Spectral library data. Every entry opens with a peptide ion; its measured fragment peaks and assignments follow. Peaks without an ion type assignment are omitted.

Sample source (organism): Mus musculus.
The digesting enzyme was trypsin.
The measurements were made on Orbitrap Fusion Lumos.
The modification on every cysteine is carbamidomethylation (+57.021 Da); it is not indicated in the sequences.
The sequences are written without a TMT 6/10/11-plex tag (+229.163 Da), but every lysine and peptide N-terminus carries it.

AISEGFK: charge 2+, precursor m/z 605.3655
909.523 0.219 y6,
834.454 0.082 b6,
806.459 0.089 a6,
796.439 0.460 y5,
709.408 0.130 y4,
687.388 0.094 b5,
630.365 0.224 b4,
596.358 0.071 precursor-H2O 2+,
580.365 0.301 y3,
523.343 0.100 y2,
501.323 0.149 b3,
473.327 0.073 a3,
414.290 0.223 b2,
386.296 0.129 a2,
376.275 0.338 y1,
301.207 0.503 b1,
273.212 0.226 a1,
230.170 1.000 whole tag,
120.080 0.038 imm. F
Estimated probability: 0.99

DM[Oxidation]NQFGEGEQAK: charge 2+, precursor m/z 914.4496
1419.706 0.053 y11-CH4SO,
1336.667 0.036 y10,
1317.584 0.092 b10-CH4SO,
1222.623 0.049 y9,
1205.597 0.046 y9-NH3,
1189.527 0.120 b9-CH4SO,
1094.566 0.162 y8,
1060.487 0.071 b8-CH4SO,
1003.465 0.093 b7-CH4SO,
947.497 0.211 y7,
890.476 0.042 y6,
882.451 1.000 precursor-CH4SO 2+,
872.468 0.033 y6-H2O,
817.403 0.110 b5-CH4SO,
761.434 0.181 y5,
734.335 0.053 b4,
706.338 0.039 a4,
704.413 0.051 y4,
670.334 0.189 b4-CH4SO,
575.371 0.132 y3,
558.343 0.033 y3-NH3,
542.276 0.107 b3-CH4SO,
447.312 0.128 y2,
428.233 0.075 b2-CH4SO,
376.275 0.241 y1,
345.197 0.260 b1,
317.202 0.156 a1,
230.170 0.529 whole tag
Estimated probability: 0.99

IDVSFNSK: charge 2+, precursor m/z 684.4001
1025.550 0.186 y7,
992.529 0.072 b7,
910.522 0.209 y6,
905.496 0.090 b6,
877.501 0.044 a6,
811.453 0.210 y5,
791.447 0.060 b5,
763.456 0.045 a5,
724.419 0.101 y4,
644.383 0.127 b4,
577.351 0.128 y3,
557.350 0.184 b3,
463.308 0.155 y2,
458.282 0.629 b2,
376.276 0.232 y1,
343.254 0.178 b1,
315.259 0.150 a1,
230.170 1.000 whole tag
Estimated probability: 0.99

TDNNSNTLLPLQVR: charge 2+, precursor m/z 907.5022
1483.792 0.185 y13,
1368.759 0.849 y12,
1351.733 0.207 y12-NH3,
1237.688 0.162 y11-NH3,
1202.621 0.572 b9,
1185.595 0.144 b9-NH3,
1140.674 0.323 y10,
1089.537 0.646 b8,
1071.529 0.157 b8-H2O,
1061.544 0.184 a8,
1053.638 0.131 y9,
976.452 0.483 b7,
958.444 0.263 b7-H2O,
948.456 0.246 a7,
898.989 0.663 precursor-NH3 2+,
898.494 0.127 precursor-H2O 2+,
875.406 0.371 b6,
838.551 0.167 y7,
761.364 0.255 b5,
725.469 0.147 y6,
674.330 0.340 b4,
646.336 0.157 a4,
612.382 0.791 y5,
595.355 0.355 y5-NH3,
560.287 0.206 b3,
446.245 0.961 b2,
438.270 0.132 internal-PLQV,
385.219 0.165 y3-NH3,
339.202 0.688 internal-PLQ,
331.217 0.203 b1,
303.223 0.181 a1,
274.187 0.107 y2,
230.170 1.000 whole tag,
228.134 0.107 internal-QV,
211.143 0.175 internal-LP,
202.082 0.108 internal-NS,
200.139 0.203 internal-QV-CO,
183.149 0.141 internal-LP-CO,
175.119 0.724 y1,
158.092 0.193 y1-NH3
Estimated probability: 0.99

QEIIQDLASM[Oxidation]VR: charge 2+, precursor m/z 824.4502
1226.673 0.077 y11-CH4SO,
1140.647 0.087 b8,
1097.628 0.073 y10-CH4SO,
984.549 0.099 y9-CH4SO,
956.525 0.391 b6,
841.497 0.073 b5,
792.451 1.000 precursor-CH4SO 2+,
713.437 0.167 b4,
628.378 0.204 y6-CH4SO,
600.355 0.172 b3,
572.363 0.065 a3,
487.271 0.260 b2,
358.229 0.109 b1,
230.170 0.541 whole tag,
175.118 0.073 y1
Estimated probability: 0.99

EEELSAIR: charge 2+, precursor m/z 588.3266
888.451 0.827 b6,
870.441 0.357 b6-H2O,
860.457 0.115 a6,
817.416 0.759 b5,
799.403 0.500 b5-H2O,
789.418 0.086 a5,
730.382 0.492 b4,
702.385 0.108 a4,
688.399 0.284 y6,
617.298 0.973 b3,
579.321 0.239 precursor-H2O 2+,
559.356 0.393 y5,
542.326 0.082 y5-NH3,
488.255 0.337 b2,
460.260 0.138 a2,
446.272 0.111 y4,
359.240 0.082 y3,
359.213 0.269 b1,
331.218 0.210 a1,
271.176 0.229 y2-NH3,
259.092 0.134 internal-EE,
230.170 0.964 whole tag,
175.119 1.000 y1,
158.092 0.204 y1-NH3
Estimated probability: 0.90
Close rivals: EEELSALR (confidence 0.05)